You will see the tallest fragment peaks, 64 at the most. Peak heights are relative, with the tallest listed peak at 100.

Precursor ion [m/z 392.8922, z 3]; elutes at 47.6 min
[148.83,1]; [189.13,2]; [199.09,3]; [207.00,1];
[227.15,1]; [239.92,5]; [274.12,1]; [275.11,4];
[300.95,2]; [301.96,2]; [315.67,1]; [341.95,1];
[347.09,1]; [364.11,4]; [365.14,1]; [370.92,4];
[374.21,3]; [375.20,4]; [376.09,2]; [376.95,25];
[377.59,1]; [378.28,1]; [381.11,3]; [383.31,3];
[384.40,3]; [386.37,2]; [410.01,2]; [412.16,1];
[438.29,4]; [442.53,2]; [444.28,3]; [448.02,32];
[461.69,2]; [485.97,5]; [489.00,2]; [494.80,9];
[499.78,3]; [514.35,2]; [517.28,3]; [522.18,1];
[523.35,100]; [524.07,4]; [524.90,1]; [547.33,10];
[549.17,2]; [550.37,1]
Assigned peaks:
438.29	y7^2
494.80	y8^2
517.28	b5
523.35	y9^2
547.33	y4
What it could be:
1. MGLNTLFRPK - 0.99
Mods: none | Molecular formula: C53H89N15O13S | Theoretical neutral mass: 1175.6485 Da | Mass error: +5.3 ppm | Intensity explained: 46% | Backbone bonds with an ion: 5 of 9 | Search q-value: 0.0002 | Precursor neutral mass: 1175.655 Da | Stretches of unproven order: N4-T5, F7-K10

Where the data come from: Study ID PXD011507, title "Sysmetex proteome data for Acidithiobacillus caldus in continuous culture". The material is from Acidithiobacillus caldus. Sample details: strain: DSM 8584; genome: GCF_000175575.2; setting: axenic continuous culture, 38 °C; medium: Mackintosh basal salt medium with 5 mM potassium tetrathionate, pH 2.0. Proteolytic enzyme: trypsin. Which instrument and fragmentation? LTQ Orbitrap Elite and CID. MS2 resolution: low (0.5 m/z tolerance).